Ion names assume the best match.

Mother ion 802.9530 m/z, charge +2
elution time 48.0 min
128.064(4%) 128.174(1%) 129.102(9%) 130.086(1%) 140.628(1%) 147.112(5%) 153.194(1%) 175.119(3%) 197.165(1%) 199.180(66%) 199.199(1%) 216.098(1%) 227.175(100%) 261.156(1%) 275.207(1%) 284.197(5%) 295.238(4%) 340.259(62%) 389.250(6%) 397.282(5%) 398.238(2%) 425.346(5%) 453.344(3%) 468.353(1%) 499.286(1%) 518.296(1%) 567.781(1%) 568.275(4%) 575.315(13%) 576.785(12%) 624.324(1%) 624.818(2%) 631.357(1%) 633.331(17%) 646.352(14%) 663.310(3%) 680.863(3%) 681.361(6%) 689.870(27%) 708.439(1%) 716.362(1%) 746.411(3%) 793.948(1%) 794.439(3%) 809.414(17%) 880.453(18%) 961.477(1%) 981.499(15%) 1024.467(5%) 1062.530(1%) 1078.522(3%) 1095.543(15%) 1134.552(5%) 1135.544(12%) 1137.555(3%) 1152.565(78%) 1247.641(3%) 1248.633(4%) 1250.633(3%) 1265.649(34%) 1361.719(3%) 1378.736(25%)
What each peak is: y1 147.112, y2 275.207, y3 389.250, y4 518.296, y5 575.315, y6 646.352, y7 809.414, y8 880.453, y9 981.499, y10 1095.543, y11 1152.565, y11²⁺ 576.785, y12 1265.649, y12²⁺ 633.331, y13 1378.736, y13²⁺ 689.870, y14²⁺ 746.411, b2 227.175, b3 340.259, b4 453.344, y1-H2O 129.102, y1-NH3 130.086, y10-NH3 1078.522, y11-H2O 1134.552, y11-NH3 1135.544, y11-H2O²⁺ 567.781, y11-NH3²⁺ 568.275, y12-H2O 1247.641, y12-NH3 1248.633, y12-H2O²⁺ 624.324, y12-NH3²⁺ 624.818, y13-H2O²⁺ 680.863, y13-NH3²⁺ 681.361, a2 199.180, a4 425.346, precursor-H2O²⁺ 793.948, precursor-NH3²⁺ 794.439, int(NT) 216.098, int(LIG) 284.197, int(ILIG) 397.282, int(LIGN) 398.238
Call: LILIGNTAYAGENKK
Estimated confidence: 0.99
Modifications: none
Molecular formula: C72H121N19O22
Theoretical neutral mass: 1603.8934 Da
Precursor mass error: -1.2 ppm
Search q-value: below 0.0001
Protein match: Phosphoenolpyruvate carboxykinase (ATP) (pckA, A1B5Z2)
Protein's organism: Paracoccus denitrificans
Stretches of unproven order: none

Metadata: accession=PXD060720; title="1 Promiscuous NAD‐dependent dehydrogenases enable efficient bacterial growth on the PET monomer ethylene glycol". Biological source: Paracoccus denitrificans SD1. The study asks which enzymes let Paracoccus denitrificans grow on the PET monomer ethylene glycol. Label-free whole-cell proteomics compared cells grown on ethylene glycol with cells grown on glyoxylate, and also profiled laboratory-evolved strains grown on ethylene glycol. The peptides come from proteins digested with trypsin. The mass spectrometer used was Orbitrap Exploris 480, with HCD as the fragmentation method.